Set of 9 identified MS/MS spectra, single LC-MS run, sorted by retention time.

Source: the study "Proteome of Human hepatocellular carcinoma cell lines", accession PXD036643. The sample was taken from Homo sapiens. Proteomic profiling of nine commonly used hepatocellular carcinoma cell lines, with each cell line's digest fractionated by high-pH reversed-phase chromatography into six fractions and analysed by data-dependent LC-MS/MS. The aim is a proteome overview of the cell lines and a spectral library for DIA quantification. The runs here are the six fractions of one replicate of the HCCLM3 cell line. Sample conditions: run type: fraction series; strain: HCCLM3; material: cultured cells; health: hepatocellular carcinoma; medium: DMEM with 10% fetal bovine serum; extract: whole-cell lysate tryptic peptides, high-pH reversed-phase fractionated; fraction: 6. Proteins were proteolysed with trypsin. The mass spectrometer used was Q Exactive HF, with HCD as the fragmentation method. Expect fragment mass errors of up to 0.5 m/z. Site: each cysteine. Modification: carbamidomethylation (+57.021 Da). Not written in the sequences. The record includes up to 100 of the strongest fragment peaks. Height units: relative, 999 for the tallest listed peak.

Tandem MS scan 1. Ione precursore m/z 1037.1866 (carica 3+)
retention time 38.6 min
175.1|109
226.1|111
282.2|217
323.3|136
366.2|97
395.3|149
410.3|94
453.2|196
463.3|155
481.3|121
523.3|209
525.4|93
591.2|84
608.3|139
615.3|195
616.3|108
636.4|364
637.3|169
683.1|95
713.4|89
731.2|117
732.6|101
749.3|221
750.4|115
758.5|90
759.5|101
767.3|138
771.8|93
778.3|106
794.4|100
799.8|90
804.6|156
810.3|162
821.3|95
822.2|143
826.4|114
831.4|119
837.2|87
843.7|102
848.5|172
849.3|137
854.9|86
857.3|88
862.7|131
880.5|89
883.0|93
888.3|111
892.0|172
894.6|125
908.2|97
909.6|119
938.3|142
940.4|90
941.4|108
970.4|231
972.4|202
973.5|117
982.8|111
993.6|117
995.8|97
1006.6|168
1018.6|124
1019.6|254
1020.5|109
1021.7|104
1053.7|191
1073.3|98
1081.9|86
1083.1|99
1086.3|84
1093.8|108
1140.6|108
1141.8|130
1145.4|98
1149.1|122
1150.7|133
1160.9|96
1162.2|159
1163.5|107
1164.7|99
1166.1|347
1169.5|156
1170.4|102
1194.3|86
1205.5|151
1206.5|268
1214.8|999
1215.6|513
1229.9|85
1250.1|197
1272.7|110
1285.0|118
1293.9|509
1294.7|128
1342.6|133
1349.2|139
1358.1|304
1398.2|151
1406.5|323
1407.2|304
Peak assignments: 395.3 -> b4 | 523.3 -> b5 | 767.3 -> y6 | 778.3 -> b8 | 880.5 -> y7 | 908.2 -> y15 2+ | 1053.7 -> y18 2+ | 1140.6 -> y9 | 1166.1 -> y21 2+ | 1214.8 -> y22 2+ | 1250.1 -> y23 2+ | 1293.9 -> y24 2+ | 1358.1 -> y25 2+ | 1406.5 -> y26 2+
Top hit: LSPPQSAPPAGPPPRPRPPAPYICNECGK picked at isotope +1 (prob. 0.90)
PTMs: only the fixed ones | Explained intensity: 24% | Organism: Homo sapiens

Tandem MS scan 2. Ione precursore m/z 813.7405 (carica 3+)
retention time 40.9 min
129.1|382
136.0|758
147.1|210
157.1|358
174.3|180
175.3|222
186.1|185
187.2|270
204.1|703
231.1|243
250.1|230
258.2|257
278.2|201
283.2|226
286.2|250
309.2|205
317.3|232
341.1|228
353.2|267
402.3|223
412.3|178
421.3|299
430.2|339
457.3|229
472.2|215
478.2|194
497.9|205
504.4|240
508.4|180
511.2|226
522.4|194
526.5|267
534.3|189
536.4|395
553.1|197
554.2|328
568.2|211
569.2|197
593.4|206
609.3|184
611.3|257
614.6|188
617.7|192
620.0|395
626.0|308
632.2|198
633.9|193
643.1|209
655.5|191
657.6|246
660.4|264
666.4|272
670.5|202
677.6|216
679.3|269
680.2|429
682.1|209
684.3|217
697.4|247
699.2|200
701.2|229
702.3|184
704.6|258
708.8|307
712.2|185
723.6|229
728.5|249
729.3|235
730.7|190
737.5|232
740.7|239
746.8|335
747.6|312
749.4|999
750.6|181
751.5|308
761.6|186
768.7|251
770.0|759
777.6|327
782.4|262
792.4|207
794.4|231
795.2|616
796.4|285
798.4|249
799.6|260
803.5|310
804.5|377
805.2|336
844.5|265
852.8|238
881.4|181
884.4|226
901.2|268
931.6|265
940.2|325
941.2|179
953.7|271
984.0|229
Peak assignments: 129.1 -> a2 or y1-H2O | 147.1 -> y1 | 157.1 -> b2 | 204.1 -> y2 | 258.2 -> a3 | 286.2 -> b3 | 317.3 -> y3 | 430.2 -> y4 | 522.4 -> b5 | 609.3 -> b6 | 633.9 -> b12 2+ | 684.3 -> y13 2+ | 770.0 -> b15 2+ | 804.5 -> y7 | 884.4 -> b8
Top hit: VGEVHSQFSTGHANSPCTIIIGK (prob. 0.99)
PTMs: only the fixed ones | Explained intensity: 18% | Organism: Homo sapiens

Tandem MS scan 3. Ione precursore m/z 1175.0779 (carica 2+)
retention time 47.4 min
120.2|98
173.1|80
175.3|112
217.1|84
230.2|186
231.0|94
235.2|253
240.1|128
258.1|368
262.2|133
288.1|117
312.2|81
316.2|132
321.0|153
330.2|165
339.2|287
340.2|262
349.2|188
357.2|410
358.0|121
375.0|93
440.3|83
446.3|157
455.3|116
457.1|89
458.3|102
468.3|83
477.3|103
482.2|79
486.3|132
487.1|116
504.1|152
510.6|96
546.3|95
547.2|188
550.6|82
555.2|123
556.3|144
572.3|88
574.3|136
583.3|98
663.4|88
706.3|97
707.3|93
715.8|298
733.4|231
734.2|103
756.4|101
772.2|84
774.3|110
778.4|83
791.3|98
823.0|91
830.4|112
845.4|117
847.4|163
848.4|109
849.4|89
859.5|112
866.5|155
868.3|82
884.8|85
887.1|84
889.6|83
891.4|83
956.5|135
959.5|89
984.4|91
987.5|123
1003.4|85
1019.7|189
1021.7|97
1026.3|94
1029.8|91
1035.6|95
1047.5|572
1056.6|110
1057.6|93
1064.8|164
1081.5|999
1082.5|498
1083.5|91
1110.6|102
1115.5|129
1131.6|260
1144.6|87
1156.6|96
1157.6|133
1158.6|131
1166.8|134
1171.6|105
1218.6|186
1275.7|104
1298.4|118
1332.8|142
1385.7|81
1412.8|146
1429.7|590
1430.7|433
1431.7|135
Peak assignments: 120.2 -> imm. F | 230.2 -> a2 | 240.1 -> b2-H2O | 258.1 -> b2 | 262.2 -> y2 | 339.2 -> b3-H2O | 357.2 -> b3 | 358.0 -> b3 iso1 | 446.3 -> y4 | 504.1 -> b4 | 547.2 -> y5 | 574.3 -> b5-NH3 | 733.4 -> y6 | 734.2 -> y6 iso1 | 774.3 -> b7-NH3 | 791.3 -> b7 | 823.0 -> y15 2+ | 830.4 -> y7-NH3 | 847.4 -> y7 | 848.4 -> y7 iso1 | 891.4 -> a8 | 984.4 -> y8 | 1081.5 -> y9 | 1082.5 -> y9 iso1 | 1110.6 -> y20 2+ | 1218.6 -> y10 | 1275.7 -> y11 | 1332.8 -> y12 | 1429.7 -> y13 | 1430.7 -> y13 iso1
Top hit: QEVFSLSQPGGHPHNWTAISR picked at isotope +1 (prob. 0.99)
PTMs: none | Explained intensity: 43% | Organism: Homo sapiens

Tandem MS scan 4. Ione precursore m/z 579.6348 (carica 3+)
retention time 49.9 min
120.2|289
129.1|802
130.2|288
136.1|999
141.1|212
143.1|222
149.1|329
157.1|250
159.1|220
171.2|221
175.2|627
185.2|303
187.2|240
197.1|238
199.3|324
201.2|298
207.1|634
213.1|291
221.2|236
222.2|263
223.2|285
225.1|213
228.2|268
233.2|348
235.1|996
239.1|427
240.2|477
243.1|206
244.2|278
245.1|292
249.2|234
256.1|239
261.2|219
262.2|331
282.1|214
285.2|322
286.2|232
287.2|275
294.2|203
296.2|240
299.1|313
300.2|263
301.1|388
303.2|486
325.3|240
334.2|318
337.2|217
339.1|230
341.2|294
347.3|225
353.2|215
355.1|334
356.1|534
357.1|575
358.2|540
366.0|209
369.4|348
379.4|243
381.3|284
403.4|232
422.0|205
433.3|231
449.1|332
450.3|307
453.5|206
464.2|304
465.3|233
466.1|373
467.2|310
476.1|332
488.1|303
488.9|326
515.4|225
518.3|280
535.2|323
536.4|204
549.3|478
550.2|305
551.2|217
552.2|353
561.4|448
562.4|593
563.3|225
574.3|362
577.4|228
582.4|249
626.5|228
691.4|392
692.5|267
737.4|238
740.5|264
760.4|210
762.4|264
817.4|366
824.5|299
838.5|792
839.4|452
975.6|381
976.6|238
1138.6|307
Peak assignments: 120.2 -> imm. F | 136.1 -> imm. Y | 157.1 -> y1-H2O | 175.2 -> y1 | 187.2 -> b3 2+ | 245.1 -> y2-NH3 | 262.2 -> y2 | 450.3 -> b7 2+ | 464.2 -> y4 | 488.1 -> y8 2+ | 577.4 -> y5 | 582.4 -> b5-NH3 | 626.5 -> y10 2+ | 691.4 -> y6 | 740.5 -> y12 2+ | 762.4 -> b6 | 838.5 -> y7 | 839.4 -> y7 iso1 | 975.6 -> y8 | 976.6 -> y8 iso1 | 1138.6 -> y9
Top hit: KEDILYHFNLTTSR (prob. 0.99)
PTMs: none | Explained intensity: 24% | Organism: Homo sapiens

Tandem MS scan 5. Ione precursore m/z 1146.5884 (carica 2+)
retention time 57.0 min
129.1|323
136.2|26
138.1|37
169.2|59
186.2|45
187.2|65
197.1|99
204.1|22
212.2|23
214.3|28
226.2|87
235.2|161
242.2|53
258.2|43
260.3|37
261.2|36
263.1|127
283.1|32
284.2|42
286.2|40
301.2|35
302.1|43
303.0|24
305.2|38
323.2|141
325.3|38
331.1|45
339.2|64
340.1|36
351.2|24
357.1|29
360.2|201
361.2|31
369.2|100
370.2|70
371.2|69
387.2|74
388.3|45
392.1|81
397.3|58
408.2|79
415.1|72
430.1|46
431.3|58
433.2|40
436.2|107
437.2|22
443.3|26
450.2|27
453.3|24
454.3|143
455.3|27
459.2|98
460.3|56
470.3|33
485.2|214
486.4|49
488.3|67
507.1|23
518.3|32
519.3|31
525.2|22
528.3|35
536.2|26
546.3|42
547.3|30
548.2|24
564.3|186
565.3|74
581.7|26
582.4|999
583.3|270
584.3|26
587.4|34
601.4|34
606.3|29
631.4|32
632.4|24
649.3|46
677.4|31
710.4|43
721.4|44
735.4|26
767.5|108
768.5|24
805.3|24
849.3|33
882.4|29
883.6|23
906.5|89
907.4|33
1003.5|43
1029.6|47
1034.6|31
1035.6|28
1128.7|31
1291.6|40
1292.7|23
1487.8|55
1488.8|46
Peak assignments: 129.1 -> y1-H2O | 235.2 -> a2 | 242.2 -> y2-H2O | 260.3 -> y2 | 263.1 -> b2 | 392.1 -> b3 | 485.2 -> y4 | 486.4 -> y4 iso1 | 507.1 -> b4 | 536.2 -> a5 | 546.3 -> b5-H2O | 564.3 -> b5 | 582.4 -> y5 | 583.3 -> y5 iso1 | 649.3 -> a6 | 677.4 -> b6 | 710.4 -> y6 | 767.5 -> y7 | 768.5 -> y7 iso1 | 805.3 -> b7 | 882.4 -> y8 | 1029.6 -> y9 | 1128.7 -> y10 | 1291.6 -> y11 | 1292.7 -> y11 iso1 | 1487.8 -> y13 | 1488.8 -> y13 iso1
Top hit: MMEN(+0.98)GIKPVYVFDGKPPQLK (prob. 0.98)
PTMs: deamidation on N4 | Explained intensity: 47% | Organism: Homo sapiens

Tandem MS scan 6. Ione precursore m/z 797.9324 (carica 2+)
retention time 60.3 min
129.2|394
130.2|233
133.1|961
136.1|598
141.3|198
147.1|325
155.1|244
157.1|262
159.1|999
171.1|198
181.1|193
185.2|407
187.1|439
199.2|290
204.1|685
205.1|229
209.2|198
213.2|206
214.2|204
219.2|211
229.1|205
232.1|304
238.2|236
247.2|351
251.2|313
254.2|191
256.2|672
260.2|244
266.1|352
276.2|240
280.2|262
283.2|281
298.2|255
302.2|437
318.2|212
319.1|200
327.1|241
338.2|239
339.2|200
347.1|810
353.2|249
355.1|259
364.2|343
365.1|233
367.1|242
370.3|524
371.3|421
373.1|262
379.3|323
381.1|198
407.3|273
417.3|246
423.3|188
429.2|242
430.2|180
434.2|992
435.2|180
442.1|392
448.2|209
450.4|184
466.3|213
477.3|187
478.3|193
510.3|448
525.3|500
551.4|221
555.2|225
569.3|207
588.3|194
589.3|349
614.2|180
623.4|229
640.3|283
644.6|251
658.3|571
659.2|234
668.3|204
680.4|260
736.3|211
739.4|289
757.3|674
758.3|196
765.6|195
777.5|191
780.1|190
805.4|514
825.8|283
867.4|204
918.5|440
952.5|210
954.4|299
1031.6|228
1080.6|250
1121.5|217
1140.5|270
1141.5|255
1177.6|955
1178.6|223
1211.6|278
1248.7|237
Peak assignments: 129.2 -> y1-H2O | 147.1 -> y1 | 159.1 -> a2 | 187.1 -> b2 | 260.2 -> y2 | 347.1 -> b3 | 373.1 -> y3 | 510.3 -> y4 | 589.3 -> y10 2+ | 623.4 -> y5 | 736.3 -> y6 | 954.4 -> b9-H2O | 1080.6 -> y9 | 1177.6 -> y10 | 1178.6 -> y10 iso1 | 1248.7 -> y11
Top hit: SVCAPSEQLLHLIK (prob. 0.99)
PTMs: only the fixed ones | Explained intensity: 21% | Organism: Homo sapiens

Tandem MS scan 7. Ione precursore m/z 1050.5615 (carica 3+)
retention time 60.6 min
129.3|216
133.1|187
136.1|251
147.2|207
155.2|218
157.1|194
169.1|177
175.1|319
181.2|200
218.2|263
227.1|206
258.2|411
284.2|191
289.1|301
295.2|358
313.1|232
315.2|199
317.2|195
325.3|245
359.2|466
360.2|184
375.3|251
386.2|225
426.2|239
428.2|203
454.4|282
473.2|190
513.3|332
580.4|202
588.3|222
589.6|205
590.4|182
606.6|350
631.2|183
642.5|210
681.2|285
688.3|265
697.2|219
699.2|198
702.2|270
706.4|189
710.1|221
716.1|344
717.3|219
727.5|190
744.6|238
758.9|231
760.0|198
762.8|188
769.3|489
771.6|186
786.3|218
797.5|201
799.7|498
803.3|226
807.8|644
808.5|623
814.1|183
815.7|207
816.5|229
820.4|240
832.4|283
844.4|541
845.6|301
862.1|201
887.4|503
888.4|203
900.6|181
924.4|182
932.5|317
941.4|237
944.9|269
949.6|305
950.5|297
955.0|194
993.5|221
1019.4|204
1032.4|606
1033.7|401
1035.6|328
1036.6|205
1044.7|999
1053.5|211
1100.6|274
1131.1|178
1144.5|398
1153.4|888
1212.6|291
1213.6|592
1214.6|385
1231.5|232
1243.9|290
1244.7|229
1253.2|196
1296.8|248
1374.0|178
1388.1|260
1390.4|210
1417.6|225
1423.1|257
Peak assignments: 157.1 -> y1-H2O | 175.1 -> y1 | 284.2 -> b5 2+ | 375.3 -> y3 | 454.4 -> b4 | 688.3 -> y6 | 706.4 -> b6-NH3 | 769.3 -> b22 3+ | 807.8 -> b14 2+ | 820.4 -> b7 | 844.4 -> y8 | 845.6 -> y8 iso1 | 932.5 -> y27 3+ or b8-NH3 | 949.6 -> b8 | 993.5 -> b19 2+ | 1100.6 -> y22 2+ | 1153.4 -> b22 2+ | 1213.6 -> y24 2+ | 1231.5 -> b24 2+ | 1388.1 -> b27 2+
Top hit: KPEVLRPETPRPVDIGSGGFGDVGALESLR picked at isotope +1 (prob. 0.90)
PTMs: none | Explained intensity: 25% | Organism: Homo sapiens

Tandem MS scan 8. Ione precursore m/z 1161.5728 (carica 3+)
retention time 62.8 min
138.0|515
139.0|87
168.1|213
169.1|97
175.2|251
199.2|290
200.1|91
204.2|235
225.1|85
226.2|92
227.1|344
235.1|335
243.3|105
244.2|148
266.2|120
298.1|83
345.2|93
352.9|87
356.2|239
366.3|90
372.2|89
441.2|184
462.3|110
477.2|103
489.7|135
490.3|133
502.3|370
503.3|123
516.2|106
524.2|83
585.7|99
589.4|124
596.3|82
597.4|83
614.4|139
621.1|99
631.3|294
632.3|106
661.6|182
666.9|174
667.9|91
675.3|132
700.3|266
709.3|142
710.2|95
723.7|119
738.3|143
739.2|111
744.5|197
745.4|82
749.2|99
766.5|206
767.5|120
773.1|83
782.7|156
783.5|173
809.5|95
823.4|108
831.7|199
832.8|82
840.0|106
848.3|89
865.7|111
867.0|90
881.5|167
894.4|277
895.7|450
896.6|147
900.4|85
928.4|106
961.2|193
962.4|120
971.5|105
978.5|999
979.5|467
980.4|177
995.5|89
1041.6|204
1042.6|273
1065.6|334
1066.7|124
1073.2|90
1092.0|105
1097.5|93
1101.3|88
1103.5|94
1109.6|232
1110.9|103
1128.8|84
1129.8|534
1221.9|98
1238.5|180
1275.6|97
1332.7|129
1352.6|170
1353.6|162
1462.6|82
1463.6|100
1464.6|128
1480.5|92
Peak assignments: 175.2 -> y1 | 199.2 -> a2 | 227.1 -> b2 | 235.1 -> b4 2+ | 356.2 -> b3 | 502.3 -> y4 | 503.3 -> y4 iso1 | 631.3 -> y5 | 632.3 -> y5 iso1 | 666.9 -> b11 2+ | 744.5 -> y6 | 745.4 -> y6 iso1 | 766.5 -> b6 | 767.5 -> b6 iso1 | 831.7 -> b14 2+ | 881.5 -> y7 | 894.4 -> b7 | 895.7 -> b15 2+ | 978.5 -> y8 | 979.5 -> y8 iso1 | 1041.6 -> b8 | 1065.6 -> b18 2+ | 1109.6 -> y9 | 1238.5 -> y10 | 1275.6 -> b10 | 1332.7 -> b11 | 1352.6 -> y11 | 1353.6 -> y11 iso1
Top hit: IIELCHQFPHGITDQVIQNEMPHIEAQQR picked at isotope +1 (prob. 0.98)
PTMs: only the fixed ones | Explained intensity: 44% | Organism: Homo sapiens

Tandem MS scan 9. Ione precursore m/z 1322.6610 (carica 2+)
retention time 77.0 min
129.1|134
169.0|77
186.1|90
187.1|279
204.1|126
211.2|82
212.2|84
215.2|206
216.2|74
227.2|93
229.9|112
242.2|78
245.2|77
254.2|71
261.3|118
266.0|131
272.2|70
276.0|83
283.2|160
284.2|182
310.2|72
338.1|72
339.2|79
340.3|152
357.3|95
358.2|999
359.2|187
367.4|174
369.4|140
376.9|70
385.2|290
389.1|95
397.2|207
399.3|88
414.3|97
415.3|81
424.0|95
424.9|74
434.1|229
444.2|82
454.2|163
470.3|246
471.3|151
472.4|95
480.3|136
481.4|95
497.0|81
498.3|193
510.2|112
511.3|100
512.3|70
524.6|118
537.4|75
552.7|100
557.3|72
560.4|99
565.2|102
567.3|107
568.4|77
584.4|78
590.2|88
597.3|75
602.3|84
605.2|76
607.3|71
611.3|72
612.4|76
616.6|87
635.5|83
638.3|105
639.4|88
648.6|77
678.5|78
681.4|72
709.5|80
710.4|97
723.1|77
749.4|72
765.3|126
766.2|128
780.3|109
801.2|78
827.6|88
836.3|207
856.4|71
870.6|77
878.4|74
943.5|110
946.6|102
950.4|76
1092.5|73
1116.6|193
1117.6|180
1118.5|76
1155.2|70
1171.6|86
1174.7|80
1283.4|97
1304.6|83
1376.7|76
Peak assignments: 129.1 -> y1-H2O | 186.1 -> y2-H2O | 187.1 -> a2 | 204.1 -> y2 | 215.2 -> b2 | 310.2 -> b3-H2O | 357.3 -> a4 | 358.2 -> y4 | 359.2 -> y4 iso1 | 385.2 -> b4 | 470.3 -> a5 | 480.3 -> b5-H2O | 498.3 -> b5 | 584.4 -> y6-H2O | 602.3 -> y6 | 611.3 -> b6 | 765.3 -> y7 | 836.3 -> y8 | 950.4 -> y18-H2O 2+ | 1376.7 -> y13
Top hit: TLLGIIDCVQGPPAMLQAYEDPGGK picked at isotope +1 (prob. 0.98)
PTMs: only the fixed ones | Explained intensity: 32% | Organism: Homo sapiens